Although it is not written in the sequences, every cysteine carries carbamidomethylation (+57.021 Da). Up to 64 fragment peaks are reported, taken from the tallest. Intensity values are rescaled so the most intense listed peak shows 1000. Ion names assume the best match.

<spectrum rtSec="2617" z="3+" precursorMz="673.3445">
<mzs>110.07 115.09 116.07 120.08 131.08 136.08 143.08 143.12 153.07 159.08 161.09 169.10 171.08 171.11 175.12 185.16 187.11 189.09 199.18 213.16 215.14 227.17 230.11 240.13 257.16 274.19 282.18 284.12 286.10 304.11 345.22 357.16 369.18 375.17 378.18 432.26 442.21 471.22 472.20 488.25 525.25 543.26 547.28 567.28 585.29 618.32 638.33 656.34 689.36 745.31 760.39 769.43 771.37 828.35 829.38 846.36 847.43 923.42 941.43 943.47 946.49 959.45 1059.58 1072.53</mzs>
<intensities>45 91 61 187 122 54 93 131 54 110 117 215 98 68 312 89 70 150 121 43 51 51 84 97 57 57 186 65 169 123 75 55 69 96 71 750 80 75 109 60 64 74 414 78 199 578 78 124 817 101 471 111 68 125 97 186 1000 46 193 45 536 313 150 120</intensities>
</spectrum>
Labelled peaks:
175.12	y1 +R
274.19	y2 +V
345.22	y3 +A
432.26	y4 +S
547.28	y5 +D
618.32	y6 +A
689.36	y7 +A
760.39	y8 +A
847.43	y9 +S
946.49	y10 +V
1059.58	y11 +I
189.09	b2 +TS
304.11	b3 +D
472.20	b5 +PA
585.29	b6 +L
745.31	b7 +C
846.36	b8 +T
959.45	b9 +L
1072.53	b10 +I
257.16	y2-NH3
171.08	b2-H2O
286.10	b3-H2O
567.28	b6-H2O
828.35	b8-H2O
941.43	b9-H2O
161.09	a2
115.09	int. AA-CO
131.08	int. SA-CO
143.08	int. AA
143.12	int. AV-CO
159.08	int. SA
169.10	int. PA
171.11	int. AV
185.16	int. IV-CO
187.11	int. VS
199.18	int. LI-CO
213.16	int. IV
215.14	int. TL
227.17	int. LI
230.11	int. SAA
282.18	int. PAL
284.12	int. DPA
357.16	int. LCT-H2O
375.17	int. LCT
442.21	int. PALC
488.25	int. LCTL
543.26	int. PALCT
656.34	int. PALCTL
Best hit: TSDPALCTLIVSAAADSAVR
Chance of being right: 99%
Mods: only the fixed ones | Molecular formula: C84H144N24O31S | Calculated mass: 2017.0150 Da | From protein: Elongator complex protein 2 (ELP2, Q6IA86) | Protein's organism: Homo sapiens | Neutral mass: 2017.012 Da | Order not shown by the fragments: T1-S2, P4-A5

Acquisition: Origin (species): Homo sapiens. Sample details: run type: fraction series; strain: HCCLM3; material: cells; health: hepatocellular carcinoma; method: Q Exactive, data-dependent LC-MS/MS. Dissociation method: HCD.